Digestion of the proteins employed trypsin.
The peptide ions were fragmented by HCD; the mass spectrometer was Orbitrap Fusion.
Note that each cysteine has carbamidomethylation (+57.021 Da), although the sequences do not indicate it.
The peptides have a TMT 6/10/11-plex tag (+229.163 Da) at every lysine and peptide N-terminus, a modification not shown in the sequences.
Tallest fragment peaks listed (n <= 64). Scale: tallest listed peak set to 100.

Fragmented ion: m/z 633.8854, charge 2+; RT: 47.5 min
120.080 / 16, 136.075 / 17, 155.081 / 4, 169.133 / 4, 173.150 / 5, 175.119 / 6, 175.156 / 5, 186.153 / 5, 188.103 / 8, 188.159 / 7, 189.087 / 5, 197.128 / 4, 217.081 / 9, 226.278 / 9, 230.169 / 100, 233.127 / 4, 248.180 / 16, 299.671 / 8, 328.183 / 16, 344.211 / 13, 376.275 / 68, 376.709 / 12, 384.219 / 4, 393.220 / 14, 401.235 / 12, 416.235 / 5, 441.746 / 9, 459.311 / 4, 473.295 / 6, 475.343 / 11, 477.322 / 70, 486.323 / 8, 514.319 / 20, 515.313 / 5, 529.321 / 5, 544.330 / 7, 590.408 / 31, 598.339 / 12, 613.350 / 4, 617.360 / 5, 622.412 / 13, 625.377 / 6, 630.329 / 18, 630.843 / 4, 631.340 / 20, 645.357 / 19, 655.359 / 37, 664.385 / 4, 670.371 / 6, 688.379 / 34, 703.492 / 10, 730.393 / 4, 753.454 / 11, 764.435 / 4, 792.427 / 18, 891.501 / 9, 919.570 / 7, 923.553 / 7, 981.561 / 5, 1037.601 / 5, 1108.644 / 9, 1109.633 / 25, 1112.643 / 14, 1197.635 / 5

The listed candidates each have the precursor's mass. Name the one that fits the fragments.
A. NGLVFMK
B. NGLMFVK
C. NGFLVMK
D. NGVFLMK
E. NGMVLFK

(B)
b and y ions with a match: 7 for A, 11 for B, 5 for C, 5 for D and 6 for E.

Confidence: 99%
Ion assignments: 230.169: intact tag; 376.275: y1; 514.319: b3; 645.357: b4; 792.427: b5; 120.080: immonium F; 622.412: y3; 344.211: b1; 401.235: b2; 753.454: y4; 475.343: y2; 891.501: b6; 486.323: a3; 923.553: y6; 625.377: parent-NH3++; 617.360: a4; 764.435: a5